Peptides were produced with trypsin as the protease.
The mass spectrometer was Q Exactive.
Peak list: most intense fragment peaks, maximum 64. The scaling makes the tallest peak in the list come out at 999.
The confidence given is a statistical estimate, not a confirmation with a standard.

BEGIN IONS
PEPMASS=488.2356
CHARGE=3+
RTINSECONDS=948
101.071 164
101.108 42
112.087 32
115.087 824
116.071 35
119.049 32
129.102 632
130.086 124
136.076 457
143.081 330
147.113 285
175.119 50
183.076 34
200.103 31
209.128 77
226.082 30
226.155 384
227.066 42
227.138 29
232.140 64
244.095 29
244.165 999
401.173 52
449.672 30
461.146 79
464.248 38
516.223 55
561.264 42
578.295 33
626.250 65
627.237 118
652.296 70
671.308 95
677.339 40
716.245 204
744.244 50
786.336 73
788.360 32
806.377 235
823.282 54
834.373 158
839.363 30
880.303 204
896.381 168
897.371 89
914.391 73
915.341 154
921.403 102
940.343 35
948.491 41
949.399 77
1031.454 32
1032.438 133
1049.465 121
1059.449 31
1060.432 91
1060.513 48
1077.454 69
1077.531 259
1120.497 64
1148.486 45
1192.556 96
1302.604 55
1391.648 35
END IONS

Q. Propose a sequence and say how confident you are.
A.
* AAQDERDVNGYPK (prob. 99%)

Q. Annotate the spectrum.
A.
immonium Q 101.071
immonium K 101.108
immonium R-NH3 112.087
a2 115.087
y1-H2O 129.102
y1-NH3 130.086
immonium Y 136.076
b2 143.081
y1 147.113
int. AQ 200.103
y2-H2O 226.155
y2-NH3 227.138
int. QD 244.095
y2 244.165
y4 464.248
y5-NH3 561.264
y5 578.295
y11-NH3(2+) 652.296
b6 671.308
b7 786.336
y8 948.491
y9-NH3 1060.513
y9 1077.531
y10 1192.556
y11-H2O 1302.604
y12 1391.648

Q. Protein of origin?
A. 2-oxoglutarate dehydrogenase E1 component (sucA, A0A0B6AC52), residues 338 to 350.